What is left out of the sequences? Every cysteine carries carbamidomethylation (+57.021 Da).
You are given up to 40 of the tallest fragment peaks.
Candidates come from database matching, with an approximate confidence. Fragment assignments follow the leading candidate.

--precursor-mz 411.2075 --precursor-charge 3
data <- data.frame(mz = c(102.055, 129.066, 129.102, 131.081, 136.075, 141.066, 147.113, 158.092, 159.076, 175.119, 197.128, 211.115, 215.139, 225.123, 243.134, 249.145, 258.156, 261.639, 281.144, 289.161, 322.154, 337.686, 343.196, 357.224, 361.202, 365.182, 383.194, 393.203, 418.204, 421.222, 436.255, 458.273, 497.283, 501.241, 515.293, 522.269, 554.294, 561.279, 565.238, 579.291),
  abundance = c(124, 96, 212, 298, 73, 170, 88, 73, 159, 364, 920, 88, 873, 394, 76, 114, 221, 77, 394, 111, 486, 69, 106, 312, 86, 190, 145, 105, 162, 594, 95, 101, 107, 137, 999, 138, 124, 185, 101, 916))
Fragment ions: 175.119 = y1 +R | 289.161 = y2 +N | 418.204 = y3 +E | 565.238 = y4 +M(ox) | 343.196 = b3 +KVD | 554.294 = b5 +PN | 158.092 = y1-NH3 | 501.241 = y4-CH4SO | 102.055 = immonium E
Possible sequences:
#1 KVDPNLM(ox)ENR 0.90
Formula: C50H86N16O18S; Calculated mass: 1230.6027 Da; Share of listed intensity explained: 13%; Bonds covered: 6 of 9; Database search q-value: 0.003; From protein: Platelet endothelial cell adhesion molecule (Pecam1, Q08481); Location: 707-716; Taxon: Mus musculus; Precursor neutral mass: 1230.601 Da

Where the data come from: Species: Mus musculus. Sample details: genotype: wild type; material: lung; extract: integral membrane fraction (carbonate-extracted); time: adult. Proteolysis was carried out with trypsin.